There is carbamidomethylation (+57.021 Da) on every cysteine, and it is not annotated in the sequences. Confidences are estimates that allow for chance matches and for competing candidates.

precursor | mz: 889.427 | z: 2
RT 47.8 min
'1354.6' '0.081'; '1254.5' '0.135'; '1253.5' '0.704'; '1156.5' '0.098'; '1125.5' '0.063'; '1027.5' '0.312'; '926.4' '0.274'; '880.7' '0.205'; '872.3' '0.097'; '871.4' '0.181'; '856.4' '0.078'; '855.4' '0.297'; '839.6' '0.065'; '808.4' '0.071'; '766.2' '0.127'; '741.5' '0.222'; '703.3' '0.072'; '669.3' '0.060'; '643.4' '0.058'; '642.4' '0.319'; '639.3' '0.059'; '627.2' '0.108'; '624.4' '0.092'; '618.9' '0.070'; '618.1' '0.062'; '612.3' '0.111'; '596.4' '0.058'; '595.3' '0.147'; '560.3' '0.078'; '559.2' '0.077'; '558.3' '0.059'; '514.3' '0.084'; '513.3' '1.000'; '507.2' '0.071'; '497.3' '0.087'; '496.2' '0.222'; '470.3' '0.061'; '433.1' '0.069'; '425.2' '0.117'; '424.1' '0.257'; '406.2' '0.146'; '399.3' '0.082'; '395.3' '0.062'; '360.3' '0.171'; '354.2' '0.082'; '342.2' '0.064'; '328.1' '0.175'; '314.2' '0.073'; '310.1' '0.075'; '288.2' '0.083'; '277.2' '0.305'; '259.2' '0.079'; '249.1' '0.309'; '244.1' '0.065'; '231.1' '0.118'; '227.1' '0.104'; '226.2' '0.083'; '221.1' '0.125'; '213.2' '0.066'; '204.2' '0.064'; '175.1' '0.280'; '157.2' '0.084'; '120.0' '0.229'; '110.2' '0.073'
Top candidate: FEM(+15.99)TPETANVEPQIR - 0.99
Chemical formula: C76H120N20O27S
Organism: Salmonella phage
Measured neutral mass: 1776.839 Da
Residues whose order the peaks leave open: F1-E2, P12-Q13
Identified fragments: {"y1": 175.1, "a2": 249.1, "b2-18": 259.2, "b2": 277.2, "y2": 288.2, "b3-18": 406.2, "b3": 424.1, "y4-17": 496.2, "y4-17 iso1": 497.3, "b4-18": 507.2, "y4": 513.3, "y11^2": 627.2, "y5": 642.4, "y5 iso1": 643.4, "y6": 741.5, "y7": 855.4, "y7 iso1": 856.4, "parent-18^2": 880.7, "y8": 926.4, "y9": 1027.5, "y10": 1156.5, "y11": 1253.5, "y11 iso1": 1254.5, "y12": 1354.6}

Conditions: Origin (species): Salmonella phage SPN3US. The sample: material: cells; medium: M9CA medium with glucose. Digest: trypsin. The spectra were recorded on Orbitrap Fusion Lumos. The fragment scans are low resolution (about ±0.5 m/z).